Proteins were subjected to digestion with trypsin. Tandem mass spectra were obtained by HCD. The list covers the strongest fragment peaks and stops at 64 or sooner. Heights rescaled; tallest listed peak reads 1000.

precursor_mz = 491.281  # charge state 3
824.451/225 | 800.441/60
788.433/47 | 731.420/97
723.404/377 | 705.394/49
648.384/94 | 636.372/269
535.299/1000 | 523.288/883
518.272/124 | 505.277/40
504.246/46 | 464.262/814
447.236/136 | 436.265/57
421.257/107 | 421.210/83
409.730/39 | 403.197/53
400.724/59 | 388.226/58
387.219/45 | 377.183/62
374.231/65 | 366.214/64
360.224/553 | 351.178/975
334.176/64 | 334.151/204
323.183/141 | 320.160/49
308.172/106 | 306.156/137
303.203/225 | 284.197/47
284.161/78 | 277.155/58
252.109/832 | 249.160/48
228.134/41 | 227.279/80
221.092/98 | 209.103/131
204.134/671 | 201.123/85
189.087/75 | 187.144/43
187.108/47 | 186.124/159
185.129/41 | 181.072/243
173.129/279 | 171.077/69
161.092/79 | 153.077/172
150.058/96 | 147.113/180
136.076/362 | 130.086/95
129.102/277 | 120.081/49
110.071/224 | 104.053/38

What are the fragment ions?
147.113 y1; 204.134 y2; 303.203 y3; 360.224 y4; 523.288 y5; 636.372 y6; 723.404 y7; 824.451 y8; 181.072 b1; 252.109 b2; 351.178 b3; 464.262 b4; 535.299 b5; 648.384 b6; 129.102 y1-H2O; 130.086 y1-NH3; 186.124 y2-H2O; 187.108 y2-NH3; 705.394 y7-H2O; 731.420 b7-H2O; 366.214 b7-H2O^2; 409.730 b8-H2O^2; 153.077 a1; 323.183 a3; 436.265 a4; 161.092 internal TS-CO; 171.077 internal TS-H2O; 173.129 internal SI-CO; 185.129 internal IA; 189.087 internal TS; 201.123 internal SI; 221.092 internal YG; 249.160 internal IY-CO; 277.155 internal IY; 284.197 internal AVI; 320.160 internal YGV; 334.176 internal IYG; 377.183 internal YGVG; 421.210 internal SIYG; 110.071 imm H; 136.076 imm Y

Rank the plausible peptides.
(+43.01)-HAVIALTSIYGVGK [90%]